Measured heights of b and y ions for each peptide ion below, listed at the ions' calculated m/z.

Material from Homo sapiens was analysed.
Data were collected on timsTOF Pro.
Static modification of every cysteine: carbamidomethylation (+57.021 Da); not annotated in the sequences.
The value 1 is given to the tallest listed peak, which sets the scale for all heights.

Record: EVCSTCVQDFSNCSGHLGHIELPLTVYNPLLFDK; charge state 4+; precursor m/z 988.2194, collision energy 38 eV
#1 229.118 , 1.000 [b2]
#2 389.149 , 0.499 [b3]
#3 409.208 , 0.296 [y3]
#4 476.181 , 0.348 [b4]
#5 505.271 , 0.449 [y8^2]
#6 522.292 , 0.235 [y4]
#7 577.229 , 0.101 [b5]
#8 605.329 , 0.255 [y10^2]
#9 710.398 , 0.032 [y12^2]
#10 732.429 , 0.258 [y6]
#11 737.259 , 0.116 [b6]
#12 766.940 , 0.310 [y13^2]
#13 836.328 , 0.116 [b7]
#14 846.472 , 0.299 [y7]
#15 964.386 , 0.113 [b8]
#16 1009.535 , 0.209 [y8]
#17 1041.585 , 0.302 [y18^2]
#18 1108.604 , 0.354 [y9]
#19 1138.625 , 0.241 [y20^2]
#20 1209.651 , 0.258 [y10]
#21 1266.041 , 0.330 [b22^2]
#22 1322.735 , 0.168 [y11]
#23 1419.788 , 0.075 [y12]

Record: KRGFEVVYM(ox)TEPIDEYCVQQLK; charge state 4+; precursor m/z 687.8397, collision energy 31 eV
#1 260.197 , 0.556 [y2]
#2 388.210 , 0.517 [y6^2]
#3 388.255 , 0.278 [y3]
#4 469.742 , 0.278 [y7^2]
#5 490.272 , 0.393 [b8^2]
#6 516.314 , 1.000 [y4]
#7 563.789 , 0.342 [b9^2]
#8 614.313 , 0.564 [b10^2]
#9 615.382 , 0.449 [y5]
#10 618.336 , 0.350 [b5]
#11 678.834 , 0.513 [b11^2]
#12 696.845 , 0.539 [y11^2]
#13 717.404 , 0.201 [b6]
#14 727.361 , 0.098 [b12^2]
#15 775.413 , 0.436 [y6]
#16 783.903 , 0.641 [b13^2]
#17 816.473 , 0.295 [b7]
#18 841.416 , 0.521 [b14^2]
#19 905.938 , 0.675 [b15^2]
#20 938.476 , 0.235 [y7]
#21 987.469 , 0.573 [b16^2]
#22 1067.485 , 0.329 [b17^2]
#23 1067.519 , 0.316 [y8]
#24 1181.048 , 0.487 [b19^2]
#25 1182.546 , 0.393 [y9]
#26 1245.077 , 0.167 [b20^2]
#27 1356.662 , 0.218 [b11]
#28 1392.683 , 0.226 [y11]

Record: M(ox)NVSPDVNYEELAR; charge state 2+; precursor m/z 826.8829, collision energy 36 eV
#1 262.086 , 0.292 [b2]
#2 359.240 , 0.434 [y3]
#3 361.154 , 0.667 [b3]
#4 448.186 , 1.000 [b4]
#5 488.283 , 0.254 [y4]
#6 545.239 , 0.149 [b5]
#7 617.325 , 0.199 [y5]
#8 660.266 , 0.107 [b6]
#9 759.334 , 0.170 [b7]
#10 780.389 , 0.308 [y6]
#11 873.377 , 0.201 [b8]
#12 894.432 , 0.459 [y7]
#13 993.500 , 0.371 [y8]
#14 1036.440 , 0.128 [b9]
#15 1108.527 , 0.090 [y9]
#16 1165.483 , 0.109 [b10]
#17 1205.580 , 0.595 [y10]
#18 1292.612 , 0.325 [y11]
#19 1294.526 , 0.052 [b11]
#20 1391.680 , 0.120 [y12]

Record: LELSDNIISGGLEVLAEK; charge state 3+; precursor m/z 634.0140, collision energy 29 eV
#1 460.277 , 0.814 [y4]
#2 559.345 , 0.465 [y5]
#3 672.320 , 1.000 [b6]
#4 688.388 , 0.674 [y6]
#5 785.404 , 0.569 [b7]
#6 898.488 , 0.511 [b8]
#7 1002.547 , 0.163 [y10]
#8 1099.563 , 0.616 [b11]

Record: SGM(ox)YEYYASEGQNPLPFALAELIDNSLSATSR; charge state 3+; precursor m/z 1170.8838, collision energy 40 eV
#1 521.268 , 0.585 [y5]
#2 634.352 , 1.000 [y6]
#3 721.384 , 0.219 [y7]
#4 747.265 , 0.207 [b6]
#5 902.976 , 0.152 [y17^2]
#6 1065.066 , 0.598 [y20^2]

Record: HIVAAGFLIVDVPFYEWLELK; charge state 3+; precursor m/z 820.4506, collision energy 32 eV
#1 405.237 , 0.737 [b8^2]
#2 461.779 , 0.597 [b9^2]
#3 490.758 , 0.544 [y7^2]
#4 502.324 , 0.374 [y4]
#5 511.313 , 0.544 [b10^2]
#6 549.314 , 0.503 [b6]
#7 568.827 , 0.637 [b11^2]
#8 612.819 , 0.784 [y9^2]
#9 618.361 , 0.485 [b12^2]
#10 662.353 , 1.000 [y10^2]
#11 688.403 , 0.053 [y5]
#12 696.383 , 0.415 [b7]
#13 769.401 , 0.497 [y12^2]
#14 809.467 , 0.322 [b8]
#15 922.551 , 0.386 [b9]
#16 980.509 , 0.275 [y7]
#17 1127.577 , 0.175 [y8]
#18 1136.646 , 0.462 [b11]
#19 1224.630 , 0.357 [y9]

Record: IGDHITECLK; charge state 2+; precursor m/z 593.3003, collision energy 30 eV
#1 423.199 , 0.302 [b4]
#2 549.270 , 0.826 [y4]
#3 650.318 , 1.000 [y5]
#4 763.402 , 0.709 [y6]
#5 766.373 , 0.732 [b7]
#6 900.461 , 0.674 [y7]
#7 926.404 , 0.372 [b8]
#8 1015.488 , 0.546 [y8]
#9 1039.488 , 0.105 [b9]
#10 1072.509 , 0.674 [y9]

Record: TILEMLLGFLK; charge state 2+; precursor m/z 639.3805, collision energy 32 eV
#1 215.139 , 0.816 [b2]
#2 457.266 , 0.801 [b4]
#3 464.287 , 0.971 [y4]
#4 577.371 , 1.000 [y5]
#5 588.306 , 0.632 [b5]
#6 690.455 , 0.191 [y6]
#7 701.390 , 0.765 [b6]
#8 821.495 , 0.662 [y7]
#9 950.538 , 0.544 [y8]
#10 1063.622 , 0.419 [y9]